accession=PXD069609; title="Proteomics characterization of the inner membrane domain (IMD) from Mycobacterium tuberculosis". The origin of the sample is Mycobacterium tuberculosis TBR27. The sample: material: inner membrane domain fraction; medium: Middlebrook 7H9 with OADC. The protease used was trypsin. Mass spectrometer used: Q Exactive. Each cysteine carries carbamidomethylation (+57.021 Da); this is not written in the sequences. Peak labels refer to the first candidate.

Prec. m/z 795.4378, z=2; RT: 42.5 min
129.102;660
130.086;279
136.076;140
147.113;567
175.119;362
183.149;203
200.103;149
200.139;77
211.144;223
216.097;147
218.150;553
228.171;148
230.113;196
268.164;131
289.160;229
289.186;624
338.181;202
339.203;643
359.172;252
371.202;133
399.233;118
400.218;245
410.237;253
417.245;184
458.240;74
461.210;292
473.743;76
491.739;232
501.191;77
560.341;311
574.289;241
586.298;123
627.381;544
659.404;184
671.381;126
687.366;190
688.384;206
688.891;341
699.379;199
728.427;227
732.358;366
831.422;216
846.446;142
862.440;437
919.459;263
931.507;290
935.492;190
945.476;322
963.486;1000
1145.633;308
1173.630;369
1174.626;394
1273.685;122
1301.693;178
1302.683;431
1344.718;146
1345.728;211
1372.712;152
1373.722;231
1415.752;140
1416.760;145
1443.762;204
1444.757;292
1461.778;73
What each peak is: {"y1-H2O": 129.102, "y1-NH3": 130.086, "immonium Y": 136.076, "y1": 147.113, "internal PL-CO": 183.149, "internal QA": 200.103, "y2-H2O": 200.139, "internal PL": 211.144, "internal TN": 216.097, "y2": 218.150, "y3": 289.186, "internal PLQ": 339.203, "b3": 371.202, "y4-H2O": 399.233, "y4-NH3": 400.218, "internal PLQA": 410.237, "y4": 417.245, "b8-NH3^2+": 473.743, "b5": 586.298, "y6": 627.381, "a6": 671.381, "y12^2+": 688.384, "y12^2+ M+1": 688.891, "b6": 699.379, "y7": 728.427, "b7": 862.440, "a8": 935.492, "b8-H2O": 945.476, "b8": 963.486, "a10": 1145.633, "b10": 1173.630, "b10 M+1": 1174.626, "a11": 1273.685, "b11": 1301.693, "a12": 1344.718, "a12 M+1": 1345.728, "b12": 1372.712, "b12 M+1": 1373.722, "a13": 1415.752, "a13 M+1": 1416.760, "b13": 1443.762, "b13 M+1": 1444.757}
Call: VDRTNLYTPLQAAK
Conf.: confident
PTMs: none; Calculated mass: 1588.8573 Da; Mass error: +2.4 ppm; Bond coverage: 10 of 13; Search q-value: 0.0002; Observed mass: 1588.861 Da; Stretches of unproven order: V1-D2, T4-N5, P9-L10